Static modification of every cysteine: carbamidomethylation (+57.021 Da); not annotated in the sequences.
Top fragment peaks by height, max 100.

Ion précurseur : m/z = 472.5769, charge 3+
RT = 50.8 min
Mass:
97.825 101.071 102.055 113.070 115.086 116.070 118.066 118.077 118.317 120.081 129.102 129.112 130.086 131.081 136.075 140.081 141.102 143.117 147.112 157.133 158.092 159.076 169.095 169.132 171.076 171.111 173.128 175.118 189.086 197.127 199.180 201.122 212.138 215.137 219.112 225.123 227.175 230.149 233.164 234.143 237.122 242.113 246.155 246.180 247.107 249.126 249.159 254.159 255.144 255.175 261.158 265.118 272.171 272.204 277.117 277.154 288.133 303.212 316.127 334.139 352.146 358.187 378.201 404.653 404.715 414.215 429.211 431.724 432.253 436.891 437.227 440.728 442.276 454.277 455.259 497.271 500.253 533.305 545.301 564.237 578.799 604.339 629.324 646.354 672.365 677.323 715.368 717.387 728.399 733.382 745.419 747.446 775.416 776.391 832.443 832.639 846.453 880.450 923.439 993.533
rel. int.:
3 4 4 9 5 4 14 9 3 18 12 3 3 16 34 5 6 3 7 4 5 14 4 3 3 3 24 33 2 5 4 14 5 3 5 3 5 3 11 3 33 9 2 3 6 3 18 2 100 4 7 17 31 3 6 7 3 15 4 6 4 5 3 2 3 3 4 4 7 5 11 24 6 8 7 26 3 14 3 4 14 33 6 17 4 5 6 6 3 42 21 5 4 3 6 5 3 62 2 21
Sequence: ASTYLFEATEKR (confident)
Modifications: none; Chemical formula: C63H98N16O21; Theoretical neutral mass: 1414.7092 Da; Error: -0.3 ppm; Share of listed intensity explained: 53%
Annotation: y1 (175.118) | y2 (303.212) | y3 (432.253) | y4 (533.305) | y5 (604.339) | y6 (733.382) | y7 (880.450) | y7^2 (440.728) | y8 (993.533) | y8^2 (497.271) | y9^2 (578.799) | y10^2 (629.324) | b2 (159.076) | y1-NH3 (158.092) | y6-H2O (715.368) | y6-H2O^2 (358.187) | y7-H2O^2 (431.724) | b3-H2O (242.113) | a2 (131.081) | ST-H2O internal (171.076) | ST internal (189.086) | LF-CO internal (233.164) | TY-CO internal (237.122) | TY-H2O internal (247.107) | YL-CO internal (249.159) | LF internal (261.158) | TY internal (265.118) | FE internal (277.117) | YL internal (277.154) | STY-H2O internal (334.139) | STY internal (352.146) | TYL internal (378.201) | immonium E (102.055) | immonium F (120.081) | immonium R (129.112) | immonium Y (136.075)

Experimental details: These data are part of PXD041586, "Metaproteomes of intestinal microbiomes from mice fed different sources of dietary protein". Enzyme: trypsin. Mass spectrometer Q Exactive HF, fragmentation HCD.